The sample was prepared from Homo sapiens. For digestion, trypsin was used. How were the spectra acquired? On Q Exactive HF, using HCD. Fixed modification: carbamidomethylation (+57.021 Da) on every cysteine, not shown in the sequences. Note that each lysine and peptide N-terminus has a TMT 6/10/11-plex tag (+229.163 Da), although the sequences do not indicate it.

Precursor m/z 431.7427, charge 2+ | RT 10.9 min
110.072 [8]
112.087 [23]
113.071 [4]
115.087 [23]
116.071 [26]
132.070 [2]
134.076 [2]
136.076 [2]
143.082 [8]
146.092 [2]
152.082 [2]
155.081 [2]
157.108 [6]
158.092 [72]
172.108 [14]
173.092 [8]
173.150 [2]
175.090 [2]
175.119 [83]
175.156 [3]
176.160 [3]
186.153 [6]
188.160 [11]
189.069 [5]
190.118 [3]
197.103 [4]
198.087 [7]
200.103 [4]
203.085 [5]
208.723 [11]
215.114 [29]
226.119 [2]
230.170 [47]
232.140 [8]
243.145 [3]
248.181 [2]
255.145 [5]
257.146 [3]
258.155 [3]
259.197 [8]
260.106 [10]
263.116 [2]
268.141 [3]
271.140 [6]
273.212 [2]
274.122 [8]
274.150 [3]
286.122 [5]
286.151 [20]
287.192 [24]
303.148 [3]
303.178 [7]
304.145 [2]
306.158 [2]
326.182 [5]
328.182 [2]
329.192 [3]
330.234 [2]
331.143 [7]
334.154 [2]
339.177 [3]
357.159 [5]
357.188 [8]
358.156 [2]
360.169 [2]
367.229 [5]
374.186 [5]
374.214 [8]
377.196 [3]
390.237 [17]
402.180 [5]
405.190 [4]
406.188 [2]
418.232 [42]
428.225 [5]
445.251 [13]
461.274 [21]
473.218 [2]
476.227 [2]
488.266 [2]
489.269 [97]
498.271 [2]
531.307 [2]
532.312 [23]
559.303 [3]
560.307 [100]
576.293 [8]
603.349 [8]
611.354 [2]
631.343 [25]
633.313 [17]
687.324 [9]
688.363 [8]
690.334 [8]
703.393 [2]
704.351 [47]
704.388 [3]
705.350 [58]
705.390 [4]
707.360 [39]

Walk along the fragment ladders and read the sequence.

Precursor m/z = 431.7427, charge = 2+, neutral mass = 861.471 Da.

y ladder as read from the C-terminus, with water plus a proton (19.018) as the base:
y1 175.119: +156.101 = R
y2 232.140: +57.021 = G
y3 303.178: +71.038 = A
y4 374.214: +71.036 = A
y5 445.251: +71.037 = A
y6 576.293: +131.042 = M
Subtract the last y ion from the whole peptide (MH+): 286.19 = G with the terminal +229.16

b ladder, read from the N-terminal end, beginning with a proton (1.007):
b1 287.192: +286.185 = G with the terminal +229.16
b2 418.232: +131.040 = M
b3 489.269: +71.037 = A
b4 560.307: +71.038 = A
b5 631.343: +71.036 = A
b6 688.363: +57.020 = G
Last b ion to MH+ minus water: 156.10 = R

The matched peptide is GMAAAGR, calculated mass 861.469 Da.

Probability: 99%
Peak identities: 175.119 [y1]; 232.140 [y2]; 303.178 [y3]; 374.214 [y4]; 445.251 [y5]; 576.293 [y6]; 287.192 [b1]; 418.232 [b2]; 489.269 [b3]; 560.307 [b4]; 631.343 [b5]; 688.363 [b6]; 157.108 [y1-H2O]; 158.092 [y1-NH3]; 215.114 [y2-NH3]; 286.151 [y3-NH3]; 357.188 [y4-NH3]; 428.225 [y5-NH3]; 259.197 [a1]; 390.237 [a2]; 461.274 [a3]; 532.312 [a4]; 603.349 [a5]; 115.087 [int. AA-CO]; 143.082 [int. AA]; 175.090 [int. MA-CO]; 200.103 [int. AAG]; 203.085 [int. MA]; 271.140 [int. AAAG]; 274.122 [int. MAA]; 112.087 [immonium R-NH3]; 230.170 [tag ion]